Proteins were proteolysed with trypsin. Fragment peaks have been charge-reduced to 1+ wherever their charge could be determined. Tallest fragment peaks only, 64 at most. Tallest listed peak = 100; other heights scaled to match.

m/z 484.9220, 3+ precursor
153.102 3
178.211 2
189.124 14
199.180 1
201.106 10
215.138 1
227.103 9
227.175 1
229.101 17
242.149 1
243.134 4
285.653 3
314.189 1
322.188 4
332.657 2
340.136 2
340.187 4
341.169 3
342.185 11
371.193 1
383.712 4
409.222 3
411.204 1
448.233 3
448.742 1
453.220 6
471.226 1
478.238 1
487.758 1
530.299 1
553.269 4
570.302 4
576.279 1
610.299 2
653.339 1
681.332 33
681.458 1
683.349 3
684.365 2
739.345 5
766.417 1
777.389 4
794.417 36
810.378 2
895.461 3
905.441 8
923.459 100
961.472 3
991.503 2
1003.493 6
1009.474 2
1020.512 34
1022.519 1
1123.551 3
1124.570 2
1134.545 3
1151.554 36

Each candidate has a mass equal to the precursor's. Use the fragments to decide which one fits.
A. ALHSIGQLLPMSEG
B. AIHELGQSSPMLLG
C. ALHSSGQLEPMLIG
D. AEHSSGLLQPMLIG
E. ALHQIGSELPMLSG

Answer: C
Matched ions (b and y): 2 for A, 7 for B, 12 for C, 6 for D and 2 for E.

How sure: 99%
Annotation: 189.124 y2, 199.180 internal LI-CO, 201.106 internal PM-CO, 215.138 internal LE-CO, 227.103 internal EP, 227.175 internal LI, 229.101 internal PM, 242.149 internal QL, 243.134 internal LE, 322.188 b3, 332.657 b7-NH3++, 340.187 internal LEP, 341.169 b7++, 342.185 internal PML, 371.193 internal QLE, 409.222 b4, 471.226 internal LEPM, 478.238 b5-H2O, 530.299 y5, 553.269 b6, 576.279 b11++, 653.339 a7, 681.332 b7, 766.417 a8, 777.389 b8-NH3, 794.417 b8, 895.461 a9, 905.441 b9-H2O, 923.459 b9, 1003.493 b10-NH3, 1020.512 b10, 1123.551 a11, 1151.554 b11